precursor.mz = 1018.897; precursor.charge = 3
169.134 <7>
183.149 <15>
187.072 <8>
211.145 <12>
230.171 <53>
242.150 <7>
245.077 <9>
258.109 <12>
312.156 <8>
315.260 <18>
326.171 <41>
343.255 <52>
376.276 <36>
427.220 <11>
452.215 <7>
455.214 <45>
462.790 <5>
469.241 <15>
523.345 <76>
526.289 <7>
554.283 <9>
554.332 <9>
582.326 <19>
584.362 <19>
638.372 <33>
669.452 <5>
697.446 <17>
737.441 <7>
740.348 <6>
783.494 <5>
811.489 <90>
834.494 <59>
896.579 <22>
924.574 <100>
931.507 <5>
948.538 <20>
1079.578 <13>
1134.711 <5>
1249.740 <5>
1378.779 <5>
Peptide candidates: {"(+229.16)-IPGSINIPLDEVGEALQMNPVDFK(+229.16)": "99%"}
Theoretical neutral mass: 3053.6513 Da; Bond coverage: 15 of 23; From protein: Thiosulfate sulfurtransferase/rhodanese-like domain-containing protein 3 (Tstd3, Q9D0B5); Species: Mus musculus; Measured neutral mass: 3053.669 Da; Order not shown by the fragments: P2-S4, P8-L9, V12-Q17
Matched peaks:
- 376.276: y1
- 523.345: y2
- 638.372: y3
- 737.441: y4
- 834.494: y5
- 948.538: y6
- 1079.578: y7
- 343.255: b1
- 584.362: b4
- 697.446: b5
- 811.489: b6
- 924.574: b7
- 1134.711: b9
- 1249.740: b10
- 1378.779: b11
- 931.507: y6-NH3
- 315.260: a1
- 669.452: a5
- 783.494: a6
- 896.579: a7
- 183.149: internal-IP-CO
- 187.072: internal-GE
- 211.145: internal-IP
- 242.150: internal-LQ
- 245.077: internal-DE
- 258.109: internal-GEA
- 312.156: internal-PVD
- 326.171: internal-PLD
- 455.214: internal-PLDE
- 469.241: internal-PGSIN
- 554.283: internal-PLDEV
- 582.326: internal-PGSINI
- 230.171: intact tag

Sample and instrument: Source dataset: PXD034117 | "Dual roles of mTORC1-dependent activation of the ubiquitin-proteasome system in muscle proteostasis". The sample was prepared from Mus musculus. Gastrocnemius or tibialis anterior lysed in SDC, trypsin digested, TMT 10-plex labeled, high-pH fractionated into 12 fractions; nanoLC (EASY-nLC 1000, C18, 90 min gradient) on Q Exactive HF, HCD. Conditions of this sample: material: skeletal muscle. Protein cleavage by trypsin. Measurements were performed with Q Exactive HF as the instrument.